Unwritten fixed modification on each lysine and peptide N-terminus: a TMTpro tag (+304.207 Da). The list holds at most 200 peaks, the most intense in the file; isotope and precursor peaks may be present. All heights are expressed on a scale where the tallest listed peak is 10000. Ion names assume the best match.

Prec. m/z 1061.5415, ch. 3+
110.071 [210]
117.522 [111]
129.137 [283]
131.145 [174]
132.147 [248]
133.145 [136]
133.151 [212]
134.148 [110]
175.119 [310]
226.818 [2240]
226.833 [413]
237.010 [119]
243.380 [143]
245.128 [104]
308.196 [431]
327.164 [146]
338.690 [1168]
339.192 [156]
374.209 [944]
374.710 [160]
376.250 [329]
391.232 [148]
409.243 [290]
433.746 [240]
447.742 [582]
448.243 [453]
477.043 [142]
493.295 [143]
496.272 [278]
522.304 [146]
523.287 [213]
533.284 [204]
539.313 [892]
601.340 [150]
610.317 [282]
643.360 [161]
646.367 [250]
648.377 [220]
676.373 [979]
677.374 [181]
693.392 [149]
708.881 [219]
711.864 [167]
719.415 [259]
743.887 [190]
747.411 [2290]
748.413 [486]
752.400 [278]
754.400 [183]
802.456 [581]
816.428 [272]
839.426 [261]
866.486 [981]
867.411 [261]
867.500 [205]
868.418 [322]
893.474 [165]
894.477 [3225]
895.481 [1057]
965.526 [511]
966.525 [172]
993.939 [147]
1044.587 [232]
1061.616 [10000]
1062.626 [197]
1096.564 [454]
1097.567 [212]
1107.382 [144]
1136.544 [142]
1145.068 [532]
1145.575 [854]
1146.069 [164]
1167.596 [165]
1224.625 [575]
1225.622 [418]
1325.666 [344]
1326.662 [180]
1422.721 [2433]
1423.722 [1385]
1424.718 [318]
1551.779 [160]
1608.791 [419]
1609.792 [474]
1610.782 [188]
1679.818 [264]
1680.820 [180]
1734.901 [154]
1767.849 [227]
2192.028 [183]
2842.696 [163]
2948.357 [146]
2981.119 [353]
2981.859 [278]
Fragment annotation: y1 = 175.119, y4 = 533.284, y5 = 646.367, y7 = 802.456, y8 = 965.526, y9 = 1096.564, y10 = 1167.596, y11 = 1224.625, y12 = 1325.666, y13 = 1422.721, y13++ = 711.864, y15 = 1608.791, y16 = 1679.818, y22++ = 1145.068, b1 = 376.250, b2 = 539.313, b3 = 676.373, b3++ = 338.690, b4 = 747.411, b4++ = 374.209, b5 = 894.477, b5++ = 447.742, b6++ = 496.272, b8++ = 601.340, b10++ = 708.881, b11++ = 752.400, b13++ = 816.428, b11-NH3++ = 743.887, a3 = 648.377, a4 = 719.415, a5 = 866.486, internal FP = 245.128, internal PPL = 308.196, internal PTGA = 327.164, internal PPLT = 409.243, internal PPLTN = 523.287, internal PPLTNS = 610.317, immonium H = 110.071, reporter ion = 129.137, reporter ion = 131.145, reporter ion = 132.147, reporter ion = 133.145, reporter ion = 133.151, reporter ion = 134.148, b3++ 13C = 339.192, b4++ 13C = 374.710, b5++ 13C = 448.243, b3 13C = 677.374, b4 13C = 748.413, b5 13C = 895.481, y8 13C = 966.525, y9 13C = 1097.567, y22++ 13C = 1145.575, y22++ 13C2 = 1146.069, y11 13C = 1225.622, y12 13C = 1326.662, y13 13C = 1423.722, y13 13C2 = 1424.718, y15 13C = 1609.792, y15 13C2 = 1610.782, y16 13C = 1680.820
Top candidate: AYHAFPPLTNSAGEPTGAMYGVLNMLR
Assignment confidence: confident
PTMs: only the fixed ones
Chemical formula: C137[13C]7H221N35[15N]2O40S2
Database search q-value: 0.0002
Order taken from the database: P7-L8, T9-N10, G21-V22, N24-L26

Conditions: The protease used was trypsin. Instrument = Orbitrap Fusion Lumos.